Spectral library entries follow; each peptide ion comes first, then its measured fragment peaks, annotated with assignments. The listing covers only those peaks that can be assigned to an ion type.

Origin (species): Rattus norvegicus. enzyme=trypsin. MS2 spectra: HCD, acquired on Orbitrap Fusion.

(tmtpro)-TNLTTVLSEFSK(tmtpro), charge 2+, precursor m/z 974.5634
305.214 64 tag ion
378.266 14 a1
406.262 53 b1
451.319 100 y1
520.304 28 b2
538.352 21 y2
633.388 24 b3
685.419 15 y3
734.436 18 b4
835.484 15 b5
901.495 13 y5
934.554 16 b6
935.556 17 b6 isotope
Confidence: 0.99

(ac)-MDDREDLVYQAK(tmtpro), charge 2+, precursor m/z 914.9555
174.058 7 b1
292.129 6 int. YQ
305.215 17 tag ion
401.178 10 int. DRE
451.320 46 y1
516.205 18 int. DDRE
522.357 50 y2
543.187 11 b4-NH3
560.213 24 b4
633.389 7 y3-NH3
650.415 16 y3
661.261 6 a5
672.229 15 b5-NH3
689.256 12 b5
713.404 37 y9^2+
770.918 65 y10^2+
787.256 18 b6-NH3
804.282 100 b6
813.478 45 y4
900.341 10 b7-NH3
905.949 6 precursor-H2O^2+
906.450 9 precursor-NH3^2+
912.547 13 y5
917.366 14 b7
988.438 10 a8
1016.434 17 b8
1025.631 17 y6
1151.503 7 a9
1179.496 12 b9
1279.560 7 a10
1307.553 8 b10
Confidence: 0.99

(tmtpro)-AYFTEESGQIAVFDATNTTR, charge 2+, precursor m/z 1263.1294
175.119 19 y1
259.140 4 y2-NH3
305.214 30 tag ion
348.257 26 a1
376.251 99 b1
377.214 7 y3
491.257 9 y4
511.319 17 a2
539.315 50 b2
592.306 7 y5
658.389 9 a3
663.342 100 y6
686.383 25 b3
778.369 10 y7
787.431 17 b4
916.473 15 b5
925.437 15 y8
1024.503 7 y9
1045.513 8 b6
1046.517 10 b6 isotope
1095.539 11 y10
1132.543 7 b7
1254.624 7 precursor-NH3^2+
1317.629 7 b9
1336.696 7 y12
1480.735 7 y14
Confidence: 0.99